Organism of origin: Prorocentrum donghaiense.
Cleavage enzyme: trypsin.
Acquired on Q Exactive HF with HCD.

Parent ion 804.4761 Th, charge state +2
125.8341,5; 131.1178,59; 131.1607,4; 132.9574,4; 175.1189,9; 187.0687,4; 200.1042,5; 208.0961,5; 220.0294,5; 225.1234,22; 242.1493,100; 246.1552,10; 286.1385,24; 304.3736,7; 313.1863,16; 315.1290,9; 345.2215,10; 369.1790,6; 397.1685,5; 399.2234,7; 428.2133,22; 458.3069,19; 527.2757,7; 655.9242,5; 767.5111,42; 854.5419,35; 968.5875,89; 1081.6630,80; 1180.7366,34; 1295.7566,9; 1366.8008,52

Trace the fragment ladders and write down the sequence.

Precursor neutral mass is 1606.938 Da (m/z 804.4761, charge state 2+).

Starting from water plus a proton (19.018), the y series reads from the C-terminus:
y1 175.1189: +156.1011 = R
y2 246.1552: +71.0363 = A
y3 345.2215: +99.0663 = V
y4 458.3069: +113.0854 = L/I
y 767.5111: +309.2042 = a stretch of undetermined residues
y 854.5419: +87.0308 = S
y 968.5875: +114.0456 = N
y 1081.6630: +113.0755 = L/I
y 1180.7366: +99.0736 = V
y 1295.7566: +115.0200 = D
y 1366.8008: +71.0442 = A
Spacing between the final y ion and MH+: 241.14 = perhaps L/I + Q (order unknown)

Here is the b series, read from the N-terminus and starting from a proton (1.007):
b2 242.1493: +241.1420 = perhaps L/I + Q (order unknown)
b3 313.1863: +71.0370 = A
b4 428.2133: +115.0270 = D
b5 527.2757: +99.0624 = V

That gives [241.1420 Da]ADVLNS[309.2042 Da]LVAR; these steps do not settle the rest. Mass does not tell L from I, so L stands for either.

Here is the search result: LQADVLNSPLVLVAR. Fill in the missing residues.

LQ weighs 241.143, for the gap of 241.1420.
PLV weighs 309.205, for the gap of 309.2042.
Total: 1606.941 Da calculated, 1606.938 Da from the precursor.

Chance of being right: 0.99
Ions assigned: 242.1493 [b2], 968.5875 [y9], 1081.6630 [y10], 1366.8008 [y13], 767.5111 [y7], 854.5419 [y8], 1180.7366 [y11], 286.1385 [int ADV], 428.2133 [b4], 225.1234 [b2-NH3], 458.3069 [y4], 313.1863 [b3], 246.1552 [y2], 345.2215 [y3], 315.1290 [int QAD], 175.1189 [y1], 1295.7566 [y12], 527.2757 [b5], 399.2234 [int ADVL], 200.1042 [int QA], 187.0687 [int AD]